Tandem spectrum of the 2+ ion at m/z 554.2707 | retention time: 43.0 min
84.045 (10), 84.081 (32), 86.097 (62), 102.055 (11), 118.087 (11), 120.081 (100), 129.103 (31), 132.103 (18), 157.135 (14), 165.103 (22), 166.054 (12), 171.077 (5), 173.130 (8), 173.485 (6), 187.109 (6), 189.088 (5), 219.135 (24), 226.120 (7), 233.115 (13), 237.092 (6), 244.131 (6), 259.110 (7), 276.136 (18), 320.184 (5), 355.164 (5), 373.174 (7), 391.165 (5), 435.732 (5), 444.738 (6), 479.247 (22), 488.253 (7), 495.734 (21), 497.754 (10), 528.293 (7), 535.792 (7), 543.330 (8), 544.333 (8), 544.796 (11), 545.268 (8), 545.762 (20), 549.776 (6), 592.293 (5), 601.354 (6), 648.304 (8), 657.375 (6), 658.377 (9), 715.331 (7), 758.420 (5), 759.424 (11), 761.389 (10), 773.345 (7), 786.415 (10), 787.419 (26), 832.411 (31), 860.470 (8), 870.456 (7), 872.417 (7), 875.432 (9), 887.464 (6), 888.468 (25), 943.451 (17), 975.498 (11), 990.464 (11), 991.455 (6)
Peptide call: FQDKELNDV [very strong]
PTMs: none
Calculated monoisotopic mass: 1106.5244 Da
Intensity explained: 50%
Cleavages seen: 6 of 8
Source protein: Protein TASOR 2 (TASOR2, Q5VWN6)
Residues: 2130-2138
Organism: Homo sapiens
Observed mass: 1106.527 Da
Order not shown by the fragments: F1-Q2, K4-E5
Peaks accounted for:
84.045,Imm-E-H2O
84.081,Imm-K-NH3
86.097,Imm-L/I
102.055,Imm-E
118.087,y(1)
120.081,Imm-F
233.115,y(2)
244.131,internal DK
259.110,b(2)-NH3
276.136,b(2)
355.164,internal DKE-H2O
373.174,internal DKE
391.165,b(3)
495.734,b(8)++
545.268,prec-H2O++
545.762,prec-NH3++
648.304,b(5)
761.389,b(6)
832.411,y(7)
875.432,b(7)
943.451,y(8)-NH3
990.464,b(8)
Likely co-fragmented peptide: RLSSVGGETSL [z=2] - y(1) 132.103, y(2) 219.135, y(3) 320.184, b(5) 543.330, b(7) 657.375, b(8) 786.415, b(9) 887.464

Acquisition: The sample material stems from Homo sapiens. Sample conditions: run type: fraction series; strain: SK-N-MC expressing HLA-A*02:01; material: cells; health: Ewing sarcoma; treatment: interferon gamma; dose: 100 IU/mL; time: 24 h; extract: HLA class I peptides (bb7.2 immunoprecipitation); fraction: 5. The analysis was done without digesting the sample with a protease. Instrument: Orbitrap Fusion; fragmentation: HCD.